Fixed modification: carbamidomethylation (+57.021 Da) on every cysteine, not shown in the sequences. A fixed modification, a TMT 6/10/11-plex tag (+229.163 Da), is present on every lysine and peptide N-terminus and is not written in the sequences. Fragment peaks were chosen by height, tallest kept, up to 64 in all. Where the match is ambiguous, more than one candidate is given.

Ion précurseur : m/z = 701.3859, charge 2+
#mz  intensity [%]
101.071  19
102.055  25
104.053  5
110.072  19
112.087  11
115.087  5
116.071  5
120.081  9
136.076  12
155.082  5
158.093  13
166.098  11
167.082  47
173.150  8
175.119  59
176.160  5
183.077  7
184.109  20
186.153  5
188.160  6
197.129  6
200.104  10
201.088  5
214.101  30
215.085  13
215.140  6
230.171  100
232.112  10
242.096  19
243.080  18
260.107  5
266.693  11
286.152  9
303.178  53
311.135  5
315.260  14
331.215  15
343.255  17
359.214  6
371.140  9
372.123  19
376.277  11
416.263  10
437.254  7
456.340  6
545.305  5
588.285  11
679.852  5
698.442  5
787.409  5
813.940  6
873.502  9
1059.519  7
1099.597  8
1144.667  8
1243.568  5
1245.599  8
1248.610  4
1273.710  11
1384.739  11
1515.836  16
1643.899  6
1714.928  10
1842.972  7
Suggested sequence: LLNGASQADGAR
Chance of being right: 90%
Mods: only the fixed ones; Molecular formula: C55[13C]4H101N18[15N]O20; Share of listed intensity explained: 37%; Bonds covered: 5 of 11; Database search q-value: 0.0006; Protein match: Zinc finger protein 516 (ZNF516, Q92618)
Assigned peaks:
  175.119 y1
  303.178 y3
  1059.519 y11
  343.255 b1
  456.340 b2
  698.442 b5
  1099.597 b9
  158.093 y1-NH3
  286.152 y3-NH3
  315.260 a1
  101.071 immonium Q
  112.087 immonium R-NH3
  230.171 intact tag

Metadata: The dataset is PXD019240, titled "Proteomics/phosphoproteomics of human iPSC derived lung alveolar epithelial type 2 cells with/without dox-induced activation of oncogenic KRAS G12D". The sample under study is from Homo sapiens. Experimental condition: strain: iPSC line with NKX2-1 GFP and SFTPC tdTomato reporters; material: iPSC-derived alveolar epithelial type 2 cells; genotype: doxycycline-inducible KRAS G12D in AAVS1; extract: whole proteome; tmt mix: doxycycline vs vehicle. Digestion: trypsin. The peptides were measured on Q Exactive HF-X. Fragments with a clear isotope pattern were recalculated as singly charged ions.